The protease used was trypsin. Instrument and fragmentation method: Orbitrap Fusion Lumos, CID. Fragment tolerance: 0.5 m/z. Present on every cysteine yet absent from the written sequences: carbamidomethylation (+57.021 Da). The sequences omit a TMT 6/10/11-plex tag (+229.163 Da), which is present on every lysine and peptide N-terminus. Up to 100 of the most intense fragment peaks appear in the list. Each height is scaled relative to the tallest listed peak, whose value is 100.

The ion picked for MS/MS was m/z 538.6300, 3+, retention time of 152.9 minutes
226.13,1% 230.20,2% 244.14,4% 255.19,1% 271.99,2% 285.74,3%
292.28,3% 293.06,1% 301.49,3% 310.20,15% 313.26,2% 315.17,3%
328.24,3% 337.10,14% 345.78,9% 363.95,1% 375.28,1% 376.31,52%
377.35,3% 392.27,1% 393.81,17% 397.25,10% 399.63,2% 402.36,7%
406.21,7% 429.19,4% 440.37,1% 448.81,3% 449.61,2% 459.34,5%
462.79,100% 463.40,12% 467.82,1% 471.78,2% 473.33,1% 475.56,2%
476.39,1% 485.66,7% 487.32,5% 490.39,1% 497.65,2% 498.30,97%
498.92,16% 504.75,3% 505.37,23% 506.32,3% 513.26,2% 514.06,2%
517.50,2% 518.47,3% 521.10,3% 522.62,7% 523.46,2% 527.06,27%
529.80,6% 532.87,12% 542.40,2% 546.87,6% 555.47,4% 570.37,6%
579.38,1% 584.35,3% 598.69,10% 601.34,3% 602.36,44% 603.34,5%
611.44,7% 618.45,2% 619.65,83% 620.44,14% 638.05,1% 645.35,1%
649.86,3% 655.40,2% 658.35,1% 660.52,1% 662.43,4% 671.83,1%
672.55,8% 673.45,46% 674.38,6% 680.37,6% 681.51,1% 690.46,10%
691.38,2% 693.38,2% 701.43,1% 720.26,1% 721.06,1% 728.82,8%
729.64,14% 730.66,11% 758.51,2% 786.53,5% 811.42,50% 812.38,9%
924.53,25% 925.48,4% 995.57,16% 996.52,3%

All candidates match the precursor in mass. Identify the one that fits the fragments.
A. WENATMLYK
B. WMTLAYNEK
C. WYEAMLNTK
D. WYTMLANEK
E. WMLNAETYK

D = WYTMLANEK. Matched b and y ions stand at 3 for A, 6 for B, 3 for C, 14 for D and 3 for E.

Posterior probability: 99%
Annotation:
- b5(2+), 462.79
- b6(2+), 498.30
- b8(2+) or y3, 619.65
- y1, 376.31
- b4, 811.42
- y4-17, 673.45
- y3-17, 602.36
- b5, 924.53
- y2, 505.37
- b6, 995.57
- y3(2+), 310.20
- p-18(3+), 532.87
- b4-18(2+), 397.25
- y4, 690.46
- b4 iso1, 812.38
- y4(2+), 345.78
- y5(2+), 402.36
- b4(2+), 406.21
- b3, 680.37
- y4-17 iso1, 674.38
- y2-18, 487.32
- y3-17 iso1, 603.34
- y5-17, 786.53
- b5 iso1, 925.48
- b7(2+), 555.47
- b3-18, 662.43
- b6 iso1, 996.52
- y2 iso1, 506.32
- y7(2+), 518.47
- y1 iso1, 377.35
- y4 iso1, 691.38
- b3 iso1, 681.51